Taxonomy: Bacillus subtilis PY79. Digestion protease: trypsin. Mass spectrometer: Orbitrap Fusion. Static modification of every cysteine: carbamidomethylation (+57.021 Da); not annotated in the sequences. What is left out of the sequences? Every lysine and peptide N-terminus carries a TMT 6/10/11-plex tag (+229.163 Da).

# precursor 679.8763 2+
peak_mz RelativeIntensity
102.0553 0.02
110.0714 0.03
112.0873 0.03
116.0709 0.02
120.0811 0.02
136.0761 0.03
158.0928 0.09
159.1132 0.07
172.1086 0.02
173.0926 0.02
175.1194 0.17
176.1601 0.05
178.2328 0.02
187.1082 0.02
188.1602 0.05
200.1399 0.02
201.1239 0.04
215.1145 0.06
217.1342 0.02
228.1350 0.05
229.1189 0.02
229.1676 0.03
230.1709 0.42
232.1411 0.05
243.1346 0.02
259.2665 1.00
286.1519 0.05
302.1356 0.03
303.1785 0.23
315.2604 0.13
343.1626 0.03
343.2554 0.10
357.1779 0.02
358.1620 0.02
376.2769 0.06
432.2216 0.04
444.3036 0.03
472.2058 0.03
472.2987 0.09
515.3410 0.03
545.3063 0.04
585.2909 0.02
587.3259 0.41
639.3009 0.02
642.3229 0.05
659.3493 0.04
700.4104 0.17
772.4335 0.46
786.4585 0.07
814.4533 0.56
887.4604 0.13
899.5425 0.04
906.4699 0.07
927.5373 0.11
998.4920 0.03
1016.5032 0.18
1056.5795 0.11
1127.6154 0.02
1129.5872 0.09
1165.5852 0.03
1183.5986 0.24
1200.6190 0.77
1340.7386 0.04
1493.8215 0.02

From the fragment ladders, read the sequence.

The precursor's neutral mass is 1357.738 Da, given m/z 679.8763 and charge 2+.

The y series is read from the C-terminus and starts from water plus a proton (19.018):
y1 175.1194: +156.1016 = R
y2 232.1411: +57.0217 = G
y3 303.1785: +71.0374 = A
y4 432.2216: +129.0431 = E
y5 545.3063: +113.0847 = L/I
y6 659.3493: +114.0430 = N
y7 772.4335: +113.0842 = L/I
y8 887.4604: +115.0269 = D
y9 1016.5032: +129.0428 = E
What remains between the final y ion and the whole peptide (MH+)? 342.24 = L/I with the terminal +229.16

Stepping through the b ions from the N-terminus, beginning from a proton (1.007):
b1 343.2554: +342.2481 = L/I with the terminal +229.16
b2 472.2987: +129.0433 = E
b3 587.3259: +115.0272 = D
b4 700.4104: +113.0845 = L/I
b5 814.4533: +114.0429 = N
b6 927.5373: +113.0840 = L/I
b7 1056.5795: +129.0422 = E
b8 1127.6154: +71.0359 = A
Gap from the last b ion to MH+ - H2O: 213.12 = possibly G + R, or N + V

Assigned peptide IEDLNIEAGR, theoretical mass 1357.740 Da. Caveat: nothing in these steps tells L from I.

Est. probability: 0.99
Ions assigned: Imm-E at 102.0553, Imm-R-NH3 at 112.0873, y1-NH3 at 158.0928, y1 at 175.1194, int(LN-CO) at 200.1399, int(DL-CO) at 201.1239, y2-NH3 at 215.1145, int(LN) at 228.1350, int(DL) at 229.1189, whole tag at 230.1709, y2 at 232.1411, int(IE) at 243.1346, y3-NH3 at 286.1519, y3 at 303.1785, a1 at 315.2604, int(DLN) at 343.1626, b1 at 343.2554, int(NIE) at 357.1779, int(EDL) at 358.1620, y4 at 432.2216, a2 at 444.3036, int(EDLN) at 472.2058, b2 at 472.2987, y5 at 545.3063, b3 at 587.3259, y6-NH3 at 642.3229, y6 at 659.3493, b4 at 700.4104, y7 at 772.4335, a5 at 786.4585, b5 at 814.4533, y8 at 887.4604, a6 at 899.5425, b6 at 927.5373, y9-H2O at 998.4920, y9 at 1016.5032, b7 at 1056.5795, b8 at 1127.6154